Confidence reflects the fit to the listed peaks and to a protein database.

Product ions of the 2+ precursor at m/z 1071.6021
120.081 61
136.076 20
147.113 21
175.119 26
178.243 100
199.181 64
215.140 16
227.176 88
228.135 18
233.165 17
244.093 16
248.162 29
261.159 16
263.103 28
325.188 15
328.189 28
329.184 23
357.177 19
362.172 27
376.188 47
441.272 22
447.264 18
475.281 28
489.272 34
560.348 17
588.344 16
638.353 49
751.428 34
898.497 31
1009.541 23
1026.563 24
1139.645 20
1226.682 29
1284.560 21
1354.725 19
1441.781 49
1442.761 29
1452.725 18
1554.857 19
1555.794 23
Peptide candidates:
#1 ILVDFLSQSIQFLYNITK - near certain, 99%
Molecular formula: C102H160N22O28 | Monoisotopic mass: 2141.1772 Da | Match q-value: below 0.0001 | Neutral mass: 2141.190 Da | Stretches of unproven order: V3-D4, N15-I16
Fragment annotation: b2 (227.176); a2 (199.181); imm(F) (120.081); y5 (638.353); y12 (1441.781); internal DFL (376.188); y6 (751.428); y7 (898.497); y10 (1226.682); y2 (248.162); internal DF (263.103); internal LVD (328.189); y4 (475.281); internal VDF (362.172); y8 (1026.563); internal LSQ (329.184); y8-NH3 (1009.541); b4 (441.272); y1 (147.113); imm(Y) (136.076); y9 (1139.645); y13 (1554.857); y11 (1354.725); internal NI (228.135); a5 (560.348); internal FL-CO (233.165); internal FL (261.159); internal IT (215.140); b5 (588.344)

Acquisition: Sample origin: Moorella thermoacetica ATCC 39073. Experimental condition: strain: ATCC 39073. Proteolysis was carried out with trypsin. Fragmentation: HCD; instrument: Orbitrap Fusion Lumos.